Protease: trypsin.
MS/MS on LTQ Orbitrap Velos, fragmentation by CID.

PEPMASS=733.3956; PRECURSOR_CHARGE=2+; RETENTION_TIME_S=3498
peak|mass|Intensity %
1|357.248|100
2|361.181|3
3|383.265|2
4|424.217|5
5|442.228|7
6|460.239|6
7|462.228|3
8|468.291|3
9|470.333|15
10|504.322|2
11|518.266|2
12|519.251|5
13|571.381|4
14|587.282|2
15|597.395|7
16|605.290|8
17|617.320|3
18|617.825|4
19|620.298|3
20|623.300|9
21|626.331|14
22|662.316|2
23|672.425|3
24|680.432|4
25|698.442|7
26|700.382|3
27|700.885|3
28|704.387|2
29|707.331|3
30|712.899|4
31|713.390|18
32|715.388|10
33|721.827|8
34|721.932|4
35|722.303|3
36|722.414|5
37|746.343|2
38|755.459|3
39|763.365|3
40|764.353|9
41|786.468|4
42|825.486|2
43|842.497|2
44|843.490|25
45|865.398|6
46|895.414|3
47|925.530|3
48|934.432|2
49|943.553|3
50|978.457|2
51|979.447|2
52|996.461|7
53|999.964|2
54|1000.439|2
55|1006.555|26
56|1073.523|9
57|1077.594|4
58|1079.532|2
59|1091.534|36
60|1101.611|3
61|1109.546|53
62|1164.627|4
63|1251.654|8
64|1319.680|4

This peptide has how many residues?
Length: 14 residues.

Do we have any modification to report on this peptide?
Negative.

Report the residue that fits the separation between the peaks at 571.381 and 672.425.
Gap: 101.044 | Match: threonine (T) | Residue mass: 101.048

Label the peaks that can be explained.
m/z 357.248: y3
m/z 442.228: b5-H2O
m/z 460.239: b5
m/z 470.333: y4
m/z 571.381: y5
m/z 605.290: b6-H2O
m/z 617.320: y12-H2O²⁺
m/z 617.825: y12-H2O²⁺ isotope
m/z 623.300: b6
m/z 626.331: y12²⁺
m/z 662.316: b7-H2O
m/z 672.425: y6
m/z 786.468: y7
m/z 825.486: y8-H2O
m/z 843.490: y8
m/z 895.414: b9
m/z 978.457: b10-H2O
m/z 996.461: b10
m/z 1006.555: y9
m/z 1077.594: y10
m/z 1091.534: b11-H2O
m/z 1109.546: b11
m/z 1164.627: y11
m/z 1251.654: y12
m/z 1319.680: b13

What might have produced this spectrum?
{"TLSSAYGNTTIPLK": "secure, 99%"}

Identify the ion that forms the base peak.
m/z 357.248: y3, the last 3 residues (PLK), charge 1+.

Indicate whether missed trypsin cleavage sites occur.
There are none.

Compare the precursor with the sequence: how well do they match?
The calculated value is m/z 733.3985, and the resulting error is -3.9 ppm.